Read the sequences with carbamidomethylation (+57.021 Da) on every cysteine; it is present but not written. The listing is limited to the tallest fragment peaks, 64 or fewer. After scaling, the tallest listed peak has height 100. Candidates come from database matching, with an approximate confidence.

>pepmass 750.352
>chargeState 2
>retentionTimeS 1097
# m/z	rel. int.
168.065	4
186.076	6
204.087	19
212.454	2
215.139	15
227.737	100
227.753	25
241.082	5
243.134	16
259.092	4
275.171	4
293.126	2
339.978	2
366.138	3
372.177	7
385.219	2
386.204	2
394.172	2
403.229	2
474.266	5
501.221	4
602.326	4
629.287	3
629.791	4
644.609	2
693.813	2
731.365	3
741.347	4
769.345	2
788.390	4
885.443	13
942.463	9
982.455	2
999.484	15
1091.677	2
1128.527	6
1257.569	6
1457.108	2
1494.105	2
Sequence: LEEEGGPGEQAQQK
How sure: 99%
Calculated monoisotopic mass: 1498.6900 Da
Backbone bonds with an ion: 12 of 13
Observed mass: 1498.689 Da
Residues the ladder does not order: Q13-K14
Assigned peaks: 215.14 [a2+] | 241.08 [internal EE-H2O] | 243.13 [b2+] | 259.09 [internal EE] | 275.17 [y2+] | 372.18 [b3+] | 385.22 [y3-H2O+] | 386.20 [y3-NH3+] | 403.23 [y3+] | 474.27 [y4+] | 501.22 [b4+] | 602.33 [y5+] | 629.29 [y12++] | 629.79 [y12++ iso1] | 693.81 [y13++] | 731.37 [y6+] | 741.35 [precursor-H2O++] | 788.39 [y7+] | 885.44 [y8+] | 942.46 [y9+] | 982.46 [y10-NH3+] | 999.48 [y10+] | 1128.53 [y11+] | 1257.57 [y12+]

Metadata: Digestion was done with trypsin. MS2 fragmentation method: HCD.